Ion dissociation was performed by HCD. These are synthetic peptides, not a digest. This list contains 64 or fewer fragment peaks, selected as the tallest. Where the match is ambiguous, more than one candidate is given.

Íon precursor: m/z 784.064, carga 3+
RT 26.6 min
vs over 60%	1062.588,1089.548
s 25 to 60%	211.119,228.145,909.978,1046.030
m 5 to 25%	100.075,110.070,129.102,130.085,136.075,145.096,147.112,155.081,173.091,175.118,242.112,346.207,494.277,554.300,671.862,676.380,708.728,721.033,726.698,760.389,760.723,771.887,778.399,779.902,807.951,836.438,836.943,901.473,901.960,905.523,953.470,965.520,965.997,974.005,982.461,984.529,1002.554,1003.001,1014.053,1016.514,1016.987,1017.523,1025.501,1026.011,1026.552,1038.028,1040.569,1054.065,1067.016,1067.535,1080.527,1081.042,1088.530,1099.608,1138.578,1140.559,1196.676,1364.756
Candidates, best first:
  ATSGSQFLSEARTGARPASEAGAK, probable, 90%
Calculated monoisotopic mass: 2349.1673 Da | Measured neutral mass: 2349.170 Da | Residues whose order the peaks leave open: A1-T2, S9-E10, A11-E20, A21-G22
Ion assignments:
y22(2+): 1089.548
y21(2+): 1046.030
y18(2+): 909.978
y22(3+): 726.698
y1-H2O: 129.102
y22-NH3(2+): 1081.042
y19(2+): 974.005
y20(2+): 1017.523
a2: 145.096
b2: 173.091
y17(2+) isotope: 836.943
y16(2+): 779.902
b20(2+): 1003.001
y17(2+): 836.438
y1: 147.112
y1-NH3: 130.085
b2-H2O: 155.081
y14(2+): 671.862
y22-H2O(2+): 1080.527
y4: 346.207
y18-NH3(2+): 901.473
b22(2+): 1067.016
b3-H2O: 242.112
precursor-NH3(3+): 778.399